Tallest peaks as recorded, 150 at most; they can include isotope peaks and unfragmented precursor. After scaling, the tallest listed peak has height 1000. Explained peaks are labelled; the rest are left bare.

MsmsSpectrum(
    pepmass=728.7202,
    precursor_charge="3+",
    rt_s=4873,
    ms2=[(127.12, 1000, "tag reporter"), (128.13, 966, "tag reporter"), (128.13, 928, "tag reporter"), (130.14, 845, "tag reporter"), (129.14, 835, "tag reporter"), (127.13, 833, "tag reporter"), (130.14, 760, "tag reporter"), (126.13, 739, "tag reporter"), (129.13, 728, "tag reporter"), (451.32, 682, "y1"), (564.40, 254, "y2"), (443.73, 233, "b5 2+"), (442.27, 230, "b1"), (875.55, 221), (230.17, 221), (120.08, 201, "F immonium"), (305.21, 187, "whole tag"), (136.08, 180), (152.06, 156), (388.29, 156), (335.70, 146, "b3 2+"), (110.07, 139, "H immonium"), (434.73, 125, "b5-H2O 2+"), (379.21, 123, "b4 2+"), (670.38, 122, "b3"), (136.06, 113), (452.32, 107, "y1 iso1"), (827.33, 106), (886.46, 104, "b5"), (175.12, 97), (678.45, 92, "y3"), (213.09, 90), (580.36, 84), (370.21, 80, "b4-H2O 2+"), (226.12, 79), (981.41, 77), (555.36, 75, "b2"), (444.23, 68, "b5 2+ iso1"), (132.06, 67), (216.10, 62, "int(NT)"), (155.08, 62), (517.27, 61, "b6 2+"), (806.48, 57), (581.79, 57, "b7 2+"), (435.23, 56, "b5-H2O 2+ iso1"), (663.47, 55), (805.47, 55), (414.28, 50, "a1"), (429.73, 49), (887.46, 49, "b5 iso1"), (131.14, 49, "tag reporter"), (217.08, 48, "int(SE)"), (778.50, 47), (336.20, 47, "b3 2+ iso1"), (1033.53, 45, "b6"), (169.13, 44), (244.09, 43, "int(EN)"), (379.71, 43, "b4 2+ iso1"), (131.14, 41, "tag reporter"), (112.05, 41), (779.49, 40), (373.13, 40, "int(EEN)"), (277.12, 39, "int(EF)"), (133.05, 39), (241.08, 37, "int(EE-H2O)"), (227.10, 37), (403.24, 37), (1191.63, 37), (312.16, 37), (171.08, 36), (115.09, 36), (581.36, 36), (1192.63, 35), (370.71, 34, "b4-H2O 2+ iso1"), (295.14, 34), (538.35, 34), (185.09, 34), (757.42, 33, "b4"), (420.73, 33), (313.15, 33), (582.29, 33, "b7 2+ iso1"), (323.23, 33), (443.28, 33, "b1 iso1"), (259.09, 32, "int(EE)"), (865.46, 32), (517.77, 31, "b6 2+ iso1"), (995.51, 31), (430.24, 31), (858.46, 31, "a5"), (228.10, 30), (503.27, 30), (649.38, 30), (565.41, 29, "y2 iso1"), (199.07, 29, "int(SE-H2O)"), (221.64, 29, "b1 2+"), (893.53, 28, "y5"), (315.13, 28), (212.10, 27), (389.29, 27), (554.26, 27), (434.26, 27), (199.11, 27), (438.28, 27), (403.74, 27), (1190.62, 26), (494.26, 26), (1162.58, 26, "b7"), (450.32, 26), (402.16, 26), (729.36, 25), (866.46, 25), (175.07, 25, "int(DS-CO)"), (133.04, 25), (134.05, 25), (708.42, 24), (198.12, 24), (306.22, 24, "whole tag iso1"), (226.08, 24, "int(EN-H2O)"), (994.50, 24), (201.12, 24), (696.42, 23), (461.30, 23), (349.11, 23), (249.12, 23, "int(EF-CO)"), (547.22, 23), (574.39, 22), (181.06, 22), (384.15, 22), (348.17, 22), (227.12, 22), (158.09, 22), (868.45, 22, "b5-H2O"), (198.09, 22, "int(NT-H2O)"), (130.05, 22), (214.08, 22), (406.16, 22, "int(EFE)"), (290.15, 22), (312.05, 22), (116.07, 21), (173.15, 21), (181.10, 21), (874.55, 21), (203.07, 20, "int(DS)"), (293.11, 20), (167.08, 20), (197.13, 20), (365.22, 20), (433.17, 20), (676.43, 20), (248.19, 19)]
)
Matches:
1. (tmtpro)-HIDSEFEENTNLK(tmtpro) [99%]
Modifications: a TMTpro tag on the N-terminus and a TMTpro tag on K13 | Monoisotopic mass: 2183.1356 Da | Error: +1.5 ppm | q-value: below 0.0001 | Protein match: Swi5-dependent recombination DNA repair protein 1 homolog (SFR1, Q86XK3) | Order not shown by the fragments: N9-T10

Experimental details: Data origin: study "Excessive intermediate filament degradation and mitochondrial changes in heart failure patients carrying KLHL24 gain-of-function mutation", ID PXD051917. The sample originates from Homo sapiens. Protease used: trypsin. Instrument: Orbitrap Exploris 480, HCD.